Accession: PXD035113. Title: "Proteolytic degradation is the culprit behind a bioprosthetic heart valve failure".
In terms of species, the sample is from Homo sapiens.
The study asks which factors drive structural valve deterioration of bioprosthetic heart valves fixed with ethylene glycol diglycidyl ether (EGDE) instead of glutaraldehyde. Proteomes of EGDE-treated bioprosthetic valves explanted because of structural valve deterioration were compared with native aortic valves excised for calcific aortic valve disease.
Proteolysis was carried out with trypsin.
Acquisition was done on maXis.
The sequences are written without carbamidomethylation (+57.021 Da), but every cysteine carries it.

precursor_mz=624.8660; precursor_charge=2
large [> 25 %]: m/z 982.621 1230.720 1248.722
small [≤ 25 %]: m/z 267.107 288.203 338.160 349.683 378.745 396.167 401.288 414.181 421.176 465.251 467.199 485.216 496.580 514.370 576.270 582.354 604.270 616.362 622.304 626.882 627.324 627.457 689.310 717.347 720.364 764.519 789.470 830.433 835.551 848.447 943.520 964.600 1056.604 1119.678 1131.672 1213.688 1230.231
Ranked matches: {"EHFAHLLILR": "confident, 99%"}
Monoisotopic mass: 1247.7139 Da
Precursor error: +2.9 ppm
Intensity explained: 71%
Bonds covered: 8 of 9
From protein: Alpha-1-acid glycoprotein 1 (ORM1, P02763)
Termini: one end was not made by the enzyme
Residues whose order the peaks leave open: L9-R10
Peak labels:
m/z 267.107: b2
m/z 288.203: y2
m/z 396.167: b3-H2O
m/z 401.288: y3
m/z 414.181: b3
m/z 467.199: b4-H2O
m/z 485.216: b4
m/z 514.370: y4
m/z 604.270: b5-H2O
m/z 627.457: y5
m/z 717.347: b6-H2O
m/z 764.519: y6
m/z 830.433: b7-H2O
m/z 835.551: y7
m/z 848.447: b7
m/z 943.520: b8-H2O
m/z 982.621: y8
m/z 1056.604: b9-H2O
m/z 1119.678: y9
m/z 1248.722: precursor